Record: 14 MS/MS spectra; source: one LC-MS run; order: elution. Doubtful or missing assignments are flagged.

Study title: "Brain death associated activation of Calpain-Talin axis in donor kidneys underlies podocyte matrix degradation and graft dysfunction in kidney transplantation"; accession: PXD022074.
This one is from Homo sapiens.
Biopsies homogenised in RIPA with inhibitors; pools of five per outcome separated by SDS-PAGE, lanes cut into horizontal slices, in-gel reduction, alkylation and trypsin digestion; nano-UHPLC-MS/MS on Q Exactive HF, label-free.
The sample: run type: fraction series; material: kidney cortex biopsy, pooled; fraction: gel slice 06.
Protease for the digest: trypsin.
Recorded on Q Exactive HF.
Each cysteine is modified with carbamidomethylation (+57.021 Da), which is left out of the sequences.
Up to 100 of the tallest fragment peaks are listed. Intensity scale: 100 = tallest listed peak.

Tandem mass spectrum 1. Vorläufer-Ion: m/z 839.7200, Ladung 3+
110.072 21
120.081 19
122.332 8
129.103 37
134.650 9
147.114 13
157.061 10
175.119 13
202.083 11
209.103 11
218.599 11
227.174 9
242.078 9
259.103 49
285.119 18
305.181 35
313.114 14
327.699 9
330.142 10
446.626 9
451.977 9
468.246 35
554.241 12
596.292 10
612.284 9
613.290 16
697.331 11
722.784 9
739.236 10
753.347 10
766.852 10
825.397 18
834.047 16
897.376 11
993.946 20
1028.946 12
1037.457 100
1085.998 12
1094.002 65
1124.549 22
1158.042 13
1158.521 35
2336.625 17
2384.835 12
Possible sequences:
1. SNGALSTEEREEEMKQMEVYR with an M+1 precursor	good, 90%
PTMs: none
Observed mass: 2516.138 Da (M+1 peak)
Fragment matches: 175.119 y1, 202.083 b2, 242.078 b3-NH3, 259.103 b3, 313.114 b4-NH3, 330.142 b4, 468.246 y7-H2O++, 613.290 b7-H2O, 697.331 y5, 753.347 y18+++, 825.397 y6, 993.946 y15++, 1028.946 y16-NH3++, 1037.457 y16++, 1094.002 y17++, 1158.042 y19++

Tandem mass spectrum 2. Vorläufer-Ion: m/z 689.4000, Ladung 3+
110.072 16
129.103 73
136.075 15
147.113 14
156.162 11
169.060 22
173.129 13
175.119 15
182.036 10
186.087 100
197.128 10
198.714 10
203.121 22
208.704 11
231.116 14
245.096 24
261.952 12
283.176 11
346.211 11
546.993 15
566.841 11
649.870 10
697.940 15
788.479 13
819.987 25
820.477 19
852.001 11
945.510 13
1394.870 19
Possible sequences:
1. GQIGAPM(+15.99)PGKVIDIKVVAGAK with an M+1 precursor	fair, 70%
2. GQIGAP(+15.99)MPGKVIDIKVVAGAK with an M+1 precursor	speculative, 15%
Observed mass: 2065.178 Da (M+1 peak)
Fragment matches, assuming the first: 129.103 y1-H2O, 147.113 y1, 169.060 b2-NH3, 186.087 b2, 283.176 PGK internal, 346.211 y4, 697.940 y14++, 819.987 y16++, 1394.870 y14

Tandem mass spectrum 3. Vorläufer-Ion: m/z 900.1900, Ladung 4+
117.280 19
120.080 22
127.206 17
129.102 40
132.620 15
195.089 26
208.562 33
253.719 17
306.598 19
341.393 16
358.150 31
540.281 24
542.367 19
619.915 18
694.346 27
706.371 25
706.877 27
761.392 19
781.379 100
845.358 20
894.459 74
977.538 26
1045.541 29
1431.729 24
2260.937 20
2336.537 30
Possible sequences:
1. GHYVLCDFGSATNKFQNPQTEGVNAVEDEIKK with an M+2 precursor	tentative, 50%
Observed mass: 3596.731 Da (M+2 peak)
Fragment matches: 120.080 immonium F, 129.102 y1-H2O, 195.089 b2, 358.150 b3, 761.392 y6, 845.358 b7, 1045.541 y9, 1431.729 y13

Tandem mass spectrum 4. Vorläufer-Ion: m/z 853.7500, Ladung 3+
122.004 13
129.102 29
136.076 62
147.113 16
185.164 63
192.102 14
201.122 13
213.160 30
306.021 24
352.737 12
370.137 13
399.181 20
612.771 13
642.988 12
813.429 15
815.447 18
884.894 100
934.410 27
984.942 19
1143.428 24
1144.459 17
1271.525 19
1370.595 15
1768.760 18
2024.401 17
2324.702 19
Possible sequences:
1. LVYTLTVPEATVKDSGDYECAAR with an M+1 precursor	good, 90%
PTMs: only the fixed ones
Observed mass: 2558.228 Da (M+1 peak)
Fragment matches: 136.076 immonium Y, 185.164 a2, 201.122 TV internal, 213.160 b2, 884.894 y16++, 934.410 y17++, 984.942 y18++, 1143.428 y10, 1271.525 y11, 1370.595 y12, 1768.760 y16

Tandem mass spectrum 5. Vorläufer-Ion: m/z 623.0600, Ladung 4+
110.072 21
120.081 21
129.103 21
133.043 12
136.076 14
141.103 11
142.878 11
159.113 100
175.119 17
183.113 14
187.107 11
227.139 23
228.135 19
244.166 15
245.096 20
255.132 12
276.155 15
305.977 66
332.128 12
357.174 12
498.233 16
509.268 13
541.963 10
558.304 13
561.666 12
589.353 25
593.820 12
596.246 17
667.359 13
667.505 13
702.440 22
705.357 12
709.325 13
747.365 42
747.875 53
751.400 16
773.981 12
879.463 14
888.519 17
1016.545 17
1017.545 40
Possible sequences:
1. SVPM(+15.99)STYLVCFAVHQFDSVKR with an M+2 precursor	fair, 75%
2. SVP(+15.99)MSTYLVCFAVHQFDSVKR with an M+2 precursor	speculative, 15%
Observed mass: 2488.211 Da (M+2 peak)
Fragment matches, assuming the first: 110.072 immonium H, 120.081 immonium F, 133.043 immonium C(cam), 136.076 immonium Y, 159.113 a2, 175.119 y1, 187.107 b2, 332.128 PM(+15.99)S internal, 558.304 y9++, 593.820 y10++, 667.359 y11++, 709.325 PM(+15.99)STYL internal, 747.365 y12++, 751.400 y6, 879.463 y7, 1016.545 y8, 1017.545 y8 isotope

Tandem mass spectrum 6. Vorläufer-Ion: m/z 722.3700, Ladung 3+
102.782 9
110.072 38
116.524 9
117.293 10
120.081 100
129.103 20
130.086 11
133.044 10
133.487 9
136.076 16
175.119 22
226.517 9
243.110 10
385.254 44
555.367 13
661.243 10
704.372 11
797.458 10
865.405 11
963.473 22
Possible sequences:
1. TIRDAFCVFEQNQGLPLR with an M+1 precursor	good, 85%
PTMs: only the fixed ones
Observed mass: 2164.088 Da (M+1 peak)
Fragment matches: 120.081 immonium F, 133.044 immonium C(cam), 175.119 y1, 243.110 QN internal, 385.254 y3, 555.367 y5, 704.372 b6, 797.458 y7, 963.473 b8

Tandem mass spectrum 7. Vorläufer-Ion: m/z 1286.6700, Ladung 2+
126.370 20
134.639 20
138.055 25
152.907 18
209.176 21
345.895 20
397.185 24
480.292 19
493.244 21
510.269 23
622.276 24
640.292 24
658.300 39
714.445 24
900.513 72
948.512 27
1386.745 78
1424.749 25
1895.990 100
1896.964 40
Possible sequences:
1. GTSTETVPNANISGGSVVADLNGLAVK with an M+1 precursor	tentative, 60%
Observed mass: 2571.325 Da (M+1 peak)
Fragment matches: 658.300 b7-H2O, 714.445 y7, 900.513 y9, 948.512 y20++, 1386.745 y15, 1895.990 y20

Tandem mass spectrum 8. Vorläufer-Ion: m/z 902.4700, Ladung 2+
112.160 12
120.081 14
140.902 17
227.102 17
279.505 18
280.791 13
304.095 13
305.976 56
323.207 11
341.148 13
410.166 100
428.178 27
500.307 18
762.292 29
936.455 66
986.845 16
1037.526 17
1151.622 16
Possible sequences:
1. (+26.02)-EANSIIITPGYGLCAAK	tentative, 40%
Observed mass: 1802.925 Da
Fragment matches: 227.102 b2, 341.148 b3, 410.166 b4-H2O, 428.178 b4, 936.455 y9, 1037.526 y10

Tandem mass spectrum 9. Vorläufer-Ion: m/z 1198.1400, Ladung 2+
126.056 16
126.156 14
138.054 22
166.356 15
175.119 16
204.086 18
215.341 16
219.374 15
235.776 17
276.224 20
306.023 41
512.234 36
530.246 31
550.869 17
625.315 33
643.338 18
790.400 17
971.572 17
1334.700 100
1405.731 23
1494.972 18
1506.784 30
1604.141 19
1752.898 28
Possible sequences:
1. (+42.01)-ISGETIFVTAPHEATAGIIGVNR	tentative, 40%
Observed mass: 2394.265 Da
Fragment matches: 175.119 y1, 512.234 b5-H2O, 530.246 b5, 625.315 b6-H2O, 643.338 b6, 790.400 b7, 971.572 y10, 1334.700 y13, 1405.731 y14, 1506.784 y15

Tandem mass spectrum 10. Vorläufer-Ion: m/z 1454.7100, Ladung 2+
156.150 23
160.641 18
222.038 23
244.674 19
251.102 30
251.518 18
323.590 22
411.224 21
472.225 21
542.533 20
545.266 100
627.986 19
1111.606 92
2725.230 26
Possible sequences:
1. SYVSEPELATLSGDM(+15.99)AQPSLGLVGPESR with an M+2 precursor	tentative, 50%
2. SYVSEP(+15.99)ELATLSGDMAQPSLGLVGPESR with an M+2 precursor	speculative, 5%
Observed mass: 2907.405 Da (M+2 peak)
Fragment matches, assuming the first: 251.102 b2, 411.224 PELA internal, 545.266 y5, 1111.606 y11

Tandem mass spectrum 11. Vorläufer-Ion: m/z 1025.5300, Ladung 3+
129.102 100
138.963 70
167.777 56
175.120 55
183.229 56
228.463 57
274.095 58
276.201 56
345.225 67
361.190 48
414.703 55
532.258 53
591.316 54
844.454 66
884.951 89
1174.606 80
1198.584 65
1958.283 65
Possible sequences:
1. SLDVRQEELGAVVDKEMAATSAAIEDAVR with an M+1 precursor	tentative, 60%
Observed mass: 3073.568 Da (M+1 peak)
Fragment matches: 175.120 y1, 345.225 y3, 844.454 y8, 884.951 b16++, 1174.606 y12

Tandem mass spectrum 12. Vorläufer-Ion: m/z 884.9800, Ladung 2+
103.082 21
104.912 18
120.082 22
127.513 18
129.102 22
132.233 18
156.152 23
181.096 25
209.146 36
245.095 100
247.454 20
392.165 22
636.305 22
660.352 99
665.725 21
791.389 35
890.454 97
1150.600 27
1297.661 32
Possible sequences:
1. ILPM(+15.99)FFIVMPGMISR with an M+1 precursor	fair, 80%
2. ILP(+15.99)MFFIVMPGMISR with an M+1 precursor	speculative, 10%
Observed mass: 1767.945 Da (M+1 peak)
Fragment matches, assuming the first: 120.082 immonium F, 245.095 PM(+15.99) internal, 392.165 PM(+15.99)F internal, 660.352 y6, 791.389 y7, 890.454 y8, 1150.600 y10, 1297.661 y11

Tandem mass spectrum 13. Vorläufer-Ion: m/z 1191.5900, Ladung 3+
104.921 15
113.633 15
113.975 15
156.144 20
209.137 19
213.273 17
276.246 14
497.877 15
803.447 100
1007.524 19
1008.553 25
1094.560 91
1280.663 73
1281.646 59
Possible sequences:
1. VKLDFSCQENLLQDLSDDGISVSGFPLSSPFR with an M+2 precursor	tentative, 50%
2. VKLDFSCQEN(+0.98)LLQDLSDDGISVSGFPLSSPFR with an M+1 precursor	speculative, 5%
Observed mass: 3571.748 Da (M+2 peak)
Fragment matches, assuming the first: 803.447 y7, 1007.524 y9, 1094.560 y10, 1280.663 y12

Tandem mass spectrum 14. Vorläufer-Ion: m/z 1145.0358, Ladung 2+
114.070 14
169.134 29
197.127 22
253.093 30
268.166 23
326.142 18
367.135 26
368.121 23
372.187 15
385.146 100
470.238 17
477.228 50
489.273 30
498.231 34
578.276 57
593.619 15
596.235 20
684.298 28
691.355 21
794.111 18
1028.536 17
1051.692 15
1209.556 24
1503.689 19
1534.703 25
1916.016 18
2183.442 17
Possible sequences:
1. (+42.01)-NNNIDAAIENIENMLTSENK	speculative, 35%
Observed mass: 2288.057 Da
Fragment matches: 253.093 b2-H2O, 367.135 b3-H2O, 368.121 b3-NH3, 372.187 y3-H2O, 385.146 b3, 470.238 a4, 477.228 y4, 498.231 b4, 578.276 y5, 596.235 b5-NH3, 684.298 b6, 691.355 y6